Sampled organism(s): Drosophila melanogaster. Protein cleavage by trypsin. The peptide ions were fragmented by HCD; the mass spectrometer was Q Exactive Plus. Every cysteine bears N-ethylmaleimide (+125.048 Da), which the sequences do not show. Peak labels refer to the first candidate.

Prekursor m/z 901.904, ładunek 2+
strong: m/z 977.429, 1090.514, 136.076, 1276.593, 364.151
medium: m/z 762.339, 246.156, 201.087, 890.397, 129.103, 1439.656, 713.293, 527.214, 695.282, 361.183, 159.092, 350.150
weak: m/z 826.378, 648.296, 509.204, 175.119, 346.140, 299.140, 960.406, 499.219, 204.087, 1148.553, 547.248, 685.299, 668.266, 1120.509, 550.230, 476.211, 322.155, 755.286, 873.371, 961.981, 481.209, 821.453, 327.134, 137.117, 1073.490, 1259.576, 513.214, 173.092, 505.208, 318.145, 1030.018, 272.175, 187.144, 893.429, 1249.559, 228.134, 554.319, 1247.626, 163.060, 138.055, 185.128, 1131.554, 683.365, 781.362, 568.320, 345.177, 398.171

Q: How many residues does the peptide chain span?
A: It has 15 residues.

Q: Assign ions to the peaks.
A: 175.12 y1 +R | 246.16 y2 +A | 361.18 y3 +D | 476.21 y4 +D | 547.25 y5 +A | 648.30 y6 +T | 762.34 y7 +N | 890.40 y8 +Q | 977.43 y9 +S | 1090.51 y10 +L | 1276.59 y11 +W | 1439.66 y12 +Y | 201.09 b2 +EA | 364.15 b3 +Y | 527.21 b4 +Y | 713.29 b5 +W | 826.38 b6 +L | 873.37 y8-NH3 | 960.41 y9-NH3 | 1073.49 y10-NH3 | 1259.58 y11-NH3 | 346.14 b3-H2O | 509.20 b4-H2O | 695.28 b5-H2O | 173.09 a2 | 499.22 a4 | 685.30 a5 | 299.14 int YY-CO | 322.16 int YW-CO | 327.13 int YY | 350.15 int YW | 398.17 int AYY | 513.21 int YYW | 136.08 immonium Y | 159.09 immonium W

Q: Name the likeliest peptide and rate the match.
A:
#1 EAYYWLSQNTADDAR	secure

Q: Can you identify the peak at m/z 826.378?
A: Identity of m/z 826.378: b6 - the first 6 residues (EAYYWL), charge 1+.

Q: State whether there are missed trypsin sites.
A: None.

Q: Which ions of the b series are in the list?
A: b2, b3, b4, b5 and b6.

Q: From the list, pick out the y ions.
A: y1, y2, y3, y4, y5, y6, y7, y8, y9, y10, y11 and y12.